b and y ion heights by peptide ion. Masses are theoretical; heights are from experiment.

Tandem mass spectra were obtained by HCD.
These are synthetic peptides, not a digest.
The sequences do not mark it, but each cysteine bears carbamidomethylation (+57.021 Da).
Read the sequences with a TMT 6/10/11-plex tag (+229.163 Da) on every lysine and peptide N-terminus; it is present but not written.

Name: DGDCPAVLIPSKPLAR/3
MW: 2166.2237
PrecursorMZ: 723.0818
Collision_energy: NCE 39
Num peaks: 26
175.1190 11 y1
246.1561 2 y2
345.1971 32 b1
407.2790 2 y5^2
456.2929 8 y4
499.3214 39 y7^2
517.2455 18 b3
555.8635 8 y8^2
612.4055 5 y9^2
661.9397 2 y10^2
677.2762 49 b4
745.9846 3 y12^2
813.5508 2 y5
825.9999 4 y13^2
845.3661 44 b6
856.4763 2 b12^2
900.5828 4 y6
912.0242 6 y15^2
944.4345 29 b7
997.6356 100 y7
1057.5186 16 b8
1110.7196 16 y8
1170.6027 5 b9
1223.8037 17 y9
1322.8721 5 y10
1490.9620 2 y12

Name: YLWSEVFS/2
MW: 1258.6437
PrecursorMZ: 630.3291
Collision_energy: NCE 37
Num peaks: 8
106.0499 1 y1
253.1183 14 y2
393.2336 13 b1
506.3176 24 b2
692.3969 21 b3
779.4290 27 b4
908.4716 100 b5
1007.5400 15 b6

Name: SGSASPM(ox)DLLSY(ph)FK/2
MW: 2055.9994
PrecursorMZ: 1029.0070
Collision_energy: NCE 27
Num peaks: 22
317.2022 18 b1
374.2237 11 b2
376.2757 50 y1
461.2557 19 b3
523.3442 26 y2
532.2928 45 b4
619.3249 100 b5
719.8481 7 y9^2
766.3738 11 y3
853.4058 33 y4
863.4130 8 b7
966.4899 26 y5
978.4400 77 b8
1079.5740 85 y6
1091.5240 13 b9
1194.6010 10 y7
1204.6082 16 b10
1438.6891 39 y9
1525.7211 19 y10
1534.6698 6 b12
1681.7382 9 b13
1740.8118 6 y13

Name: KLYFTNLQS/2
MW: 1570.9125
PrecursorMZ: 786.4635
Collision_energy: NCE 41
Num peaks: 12
106.0499 15 y1
234.1084 11 y2
505.8256 100 b4^2
556.3494 76 b5^2
587.4281 78 b1
613.3709 78 b6^2
669.9129 7 b7^2
700.5121 33 b2
863.5755 27 b3
1010.6439 13 b4
1111.6915 5 b5
1225.7345 15 b6

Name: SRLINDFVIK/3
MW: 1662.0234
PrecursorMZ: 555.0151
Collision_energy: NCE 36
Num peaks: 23
237.1553 6 b2^2
293.6974 2 b3^2
350.2394 1 b4^2
376.2757 32 y1
407.2608 5 b5^2
464.7743 100 b6^2
489.3598 47 y2
538.3085 19 b7^2
539.3289 7 y7^2
586.3874 2 b3
587.8427 17 b8^2
588.4282 16 y3
644.3848 8 b9^2
699.4715 1 b4
735.4966 33 y4
813.5144 1 b5
850.5236 3 y5
928.5413 10 b6
964.5665 2 y6
1075.6097 6 b7
1077.6505 2 y7
1174.6782 6 b8
1287.7622 3 b9

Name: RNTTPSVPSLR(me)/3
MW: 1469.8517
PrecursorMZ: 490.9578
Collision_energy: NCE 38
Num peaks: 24
189.1346 75 y1
193.6393 6 b1^2
243.6554 21 y4^2
250.6608 9 b2^2
301.1846 6 b3^2
302.2187 4 y2
351.7084 12 b4^2
385.2320 6 y7^2
389.2507 13 y3
400.2348 3 b5^2
435.7558 1 y8^2
443.7508 36 b6^2
486.3035 100 y4
493.2850 23 b7^2
541.8114 4 b8^2
585.3275 16 b9^2
672.4039 16 y6
702.4096 3 b4
769.4567 31 y7
870.5043 4 y8
886.4944 7 b6
971.5520 2 y9
985.5628 4 b7
1169.6476 1 b9

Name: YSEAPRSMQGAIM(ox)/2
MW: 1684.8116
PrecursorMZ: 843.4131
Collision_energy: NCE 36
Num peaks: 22
166.0532 46 y1
279.1373 25 y2
350.1744 2 y3
393.2336 67 b1
407.1959 2 y4
467.2532 17 b6^2
480.2656 25 b2
510.7692 9 b7^2
576.2895 5 b8^2
609.3082 70 b3
640.3188 15 b9^2
668.8295 34 b10^2
680.3453 86 b4
704.3480 100 b11^2
760.8901 48 b12^2
777.3980 5 b5
1006.4808 2 y9
1151.5717 3 b8
1279.6302 3 b9
1293.5925 3 y12
1336.6517 9 b10
1407.6888 5 b11

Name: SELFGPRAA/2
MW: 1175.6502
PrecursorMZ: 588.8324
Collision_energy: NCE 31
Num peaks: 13
161.0921 7 y2
317.2022 18 b1
414.2459 11 y4
446.2448 58 b2
471.2674 20 y5
508.7899 56 b7^2
544.3085 19 b8^2
559.3289 72 b3
618.3358 20 y6
706.3973 95 b4
731.4199 47 y7
763.4188 100 b5
860.4625 33 y8

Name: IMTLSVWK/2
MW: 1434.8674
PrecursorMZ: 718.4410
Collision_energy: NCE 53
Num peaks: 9
343.2543 100 b1
376.2757 33 y1
474.2948 56 b2
562.3550 16 y2
575.3424 37 b3
661.4235 3 y3
688.4265 11 b4
748.4555 3 y4
775.4586 6 b5